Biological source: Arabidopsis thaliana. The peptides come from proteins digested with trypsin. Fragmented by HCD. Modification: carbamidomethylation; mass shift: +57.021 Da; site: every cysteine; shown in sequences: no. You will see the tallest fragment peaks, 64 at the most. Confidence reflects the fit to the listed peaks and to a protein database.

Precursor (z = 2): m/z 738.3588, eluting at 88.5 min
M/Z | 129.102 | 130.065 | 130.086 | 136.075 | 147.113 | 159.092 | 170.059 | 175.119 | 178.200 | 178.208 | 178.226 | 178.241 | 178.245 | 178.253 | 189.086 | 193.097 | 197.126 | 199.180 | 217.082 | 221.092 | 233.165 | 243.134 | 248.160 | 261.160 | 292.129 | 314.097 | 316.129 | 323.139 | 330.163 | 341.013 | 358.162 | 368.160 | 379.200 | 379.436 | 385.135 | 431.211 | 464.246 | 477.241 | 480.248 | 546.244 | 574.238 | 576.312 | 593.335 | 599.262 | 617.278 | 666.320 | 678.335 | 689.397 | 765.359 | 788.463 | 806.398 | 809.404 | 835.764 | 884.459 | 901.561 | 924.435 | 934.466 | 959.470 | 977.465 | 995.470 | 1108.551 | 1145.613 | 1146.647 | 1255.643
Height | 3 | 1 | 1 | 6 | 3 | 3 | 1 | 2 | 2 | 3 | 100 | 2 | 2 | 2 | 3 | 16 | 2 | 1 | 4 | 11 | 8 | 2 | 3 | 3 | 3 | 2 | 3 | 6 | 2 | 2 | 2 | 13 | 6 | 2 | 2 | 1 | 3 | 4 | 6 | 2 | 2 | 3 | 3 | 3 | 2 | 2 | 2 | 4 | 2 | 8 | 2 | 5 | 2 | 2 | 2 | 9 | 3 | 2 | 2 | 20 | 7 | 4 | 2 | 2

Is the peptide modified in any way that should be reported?
No.

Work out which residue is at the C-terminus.
Lysine, K.

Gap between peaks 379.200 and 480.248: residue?
Measured gap 101.048 versus residue mass 101.048: a match to threonine (T).

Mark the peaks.
129.10 → y1-18
130.09 → y1-17
136.08 → imm. Y
147.11 → y1
193.10 → a2
221.09 → b2
248.16 → y2
330.16 → int. SEL
368.16 → b3
379.20 → y3
431.21 → int. SELT
480.25 → y4
576.31 → y5-17
593.34 → y5
809.40 → y7
924.44 → y8
977.47 → y9-18
995.47 → y9
1108.55 → y10

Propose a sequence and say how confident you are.
GYFIADSELTMTK [near certain]

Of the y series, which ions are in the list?
y1, y2, y3, y4, y5, y7, y8, y9 and y10.

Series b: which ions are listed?
b2 and b3.